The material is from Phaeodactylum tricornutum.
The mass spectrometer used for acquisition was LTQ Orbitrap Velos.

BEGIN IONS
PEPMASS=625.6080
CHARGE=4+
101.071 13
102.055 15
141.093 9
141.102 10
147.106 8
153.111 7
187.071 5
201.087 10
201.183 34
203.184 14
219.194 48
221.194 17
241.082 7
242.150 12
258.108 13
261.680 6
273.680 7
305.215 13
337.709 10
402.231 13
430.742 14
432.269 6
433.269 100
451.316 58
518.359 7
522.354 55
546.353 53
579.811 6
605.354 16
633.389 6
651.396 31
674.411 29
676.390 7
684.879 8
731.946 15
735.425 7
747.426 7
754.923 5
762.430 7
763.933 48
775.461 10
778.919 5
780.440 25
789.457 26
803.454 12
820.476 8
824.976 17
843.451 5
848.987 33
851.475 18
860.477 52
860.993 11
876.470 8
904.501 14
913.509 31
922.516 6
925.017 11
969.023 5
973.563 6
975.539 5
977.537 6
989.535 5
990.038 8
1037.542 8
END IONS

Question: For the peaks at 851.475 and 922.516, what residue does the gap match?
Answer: They sit 71.041 apart, and that matches alanine (A) (residue mass 71.037).

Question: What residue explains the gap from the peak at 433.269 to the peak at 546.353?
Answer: The observed gap, 113.084, agrees with the residue mass of leucine or isoleucine (L/I), 113.084.

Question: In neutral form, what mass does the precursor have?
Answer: Result 2498.403 Da; calc: (m/z − 1.00728) × 4.

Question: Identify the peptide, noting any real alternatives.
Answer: [iTRAQ8plex]-QIQEGLGK[iTRAQ8plex]DAAEEAK[iTRAQ8plex] 0.99

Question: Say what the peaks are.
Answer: imm(Q) at 101.07, imm(E) at 102.06, int EG at 187.07, int AE at 201.09, int IQ at 242.15, int QE at 258.11, y2++ at 261.68, tag ion at 305.22, b1 at 433.27, y1 at 451.32, a2 at 518.36, y2 at 522.35, b2 at 546.35, int GK[iTRAQ8plex]D at 605.35, y3-H2O at 633.39, y3 at 651.40, b3 at 674.41, int GK[iTRAQ8plex]DA at 676.39, b8++ at 731.95, y8++ at 735.43, y9-H2O++ at 754.92, y4-H2O at 762.43, y9++ at 763.93, a4 at 775.46, y4 at 780.44, b9++ at 789.46, b4 at 803.45, y10++ at 820.48, b10++ at 824.98, b5-NH3 at 843.45, y11++ at 848.99, y5 at 851.48, b5 at 860.48, y6-H2O at 904.50, y12++ at 913.51, y6 at 922.52, b12++ at 925.02, y13-NH3++ at 969.02, b6 at 973.56, y13++ at 977.54, b13++ at 989.54, b13++ isotope at 990.04, y7 at 1037.54

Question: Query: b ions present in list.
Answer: b1, b2, b3, b4, b5, b6, b8, b9, b10, b12 and b13.

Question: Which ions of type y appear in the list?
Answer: y1, y2, y3, y4, y5, y6, y7, y8, y9, y10, y11, y12 and y13.

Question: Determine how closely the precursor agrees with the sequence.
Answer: The m/z should be 625.6100 in theory, so the error is -3.2 ppm.

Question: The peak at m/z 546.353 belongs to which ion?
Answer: m/z 546.353 = b2; the first 2 residues (QI), charge 1+.